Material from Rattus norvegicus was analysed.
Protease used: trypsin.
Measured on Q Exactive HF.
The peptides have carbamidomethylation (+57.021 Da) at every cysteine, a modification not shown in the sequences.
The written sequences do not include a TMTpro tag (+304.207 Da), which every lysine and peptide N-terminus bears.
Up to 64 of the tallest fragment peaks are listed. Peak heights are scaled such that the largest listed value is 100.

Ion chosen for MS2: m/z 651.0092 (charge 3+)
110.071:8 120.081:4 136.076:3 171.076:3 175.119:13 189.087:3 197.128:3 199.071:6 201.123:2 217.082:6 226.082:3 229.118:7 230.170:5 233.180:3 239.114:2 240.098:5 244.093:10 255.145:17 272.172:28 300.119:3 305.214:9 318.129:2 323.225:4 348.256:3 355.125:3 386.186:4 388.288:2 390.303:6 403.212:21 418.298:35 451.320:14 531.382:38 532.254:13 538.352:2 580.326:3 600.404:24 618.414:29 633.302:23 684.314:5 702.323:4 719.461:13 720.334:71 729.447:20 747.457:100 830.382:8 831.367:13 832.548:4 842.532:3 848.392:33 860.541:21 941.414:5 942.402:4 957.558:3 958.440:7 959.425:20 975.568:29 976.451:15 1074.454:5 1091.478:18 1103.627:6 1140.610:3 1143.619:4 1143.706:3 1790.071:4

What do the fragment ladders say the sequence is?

Precursor record: m/z 651.0092 | charge 3+ | neutral mass 1950.006 Da.

Reading the y ions from the C-terminus, with water plus a proton (19.018) as the start:
y1 175.119: +156.101 = R
y2 272.172: +97.053 = P
y3 403.212: +131.040 = M
y4 532.254: +129.042 = E
y5 633.302: +101.048 = T
y6 720.334: +87.032 = S
y7 848.392: +128.058 = Q
y8 976.451: +128.059 = Q
y9 1091.478: +115.027 = D
Gap from the last y ion to MH+: 859.54 = an unread stretch

b series (read from the N-terminus; start 1.007, a proton):
b1 418.298: +417.291 = L/I with the terminal +304.21
b2 531.382: +113.084 = L/I
b3 618.414: +87.032 = S
b4 747.457: +129.043 = E
b5 860.541: +113.084 = L/I
b6 975.568: +115.027 = D
b7 1103.627: +128.059 = Q

The matched sequence, LLSELDQQSTEMPR, has a theoretical mass of 1950.005 Da. The ladders do not distinguish L from I.

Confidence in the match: secure, 99%
Peak annotations:
mz,ion
175.119,y1
272.172,y2
403.212,y3
532.254,y4
633.302,y5
720.334,y6
848.392,y7
976.451,y8
1091.478,y9
418.298,b1
531.382,b2
618.414,b3
747.457,b4
860.541,b5
975.568,b6
1103.627,b7
255.145,y2-NH3
386.186,y3-NH3
702.323,y6-H2O
830.382,y7-H2O
831.367,y7-NH3
958.440,y8-H2O
959.425,y8-NH3
1074.454,y9-NH3
600.404,b3-H2O
729.447,b4-H2O
842.532,b5-H2O
957.558,b6-H2O
390.303,a1
719.461,a4
832.548,a5
171.076,ST-H2O internal
189.087,ST internal
199.071,SE-H2O internal
201.123,LS internal
217.082,SE internal
229.118,LD internal
244.093,DQ internal
300.119,STE-H2O internal
318.129,STE internal
305.214,intact tag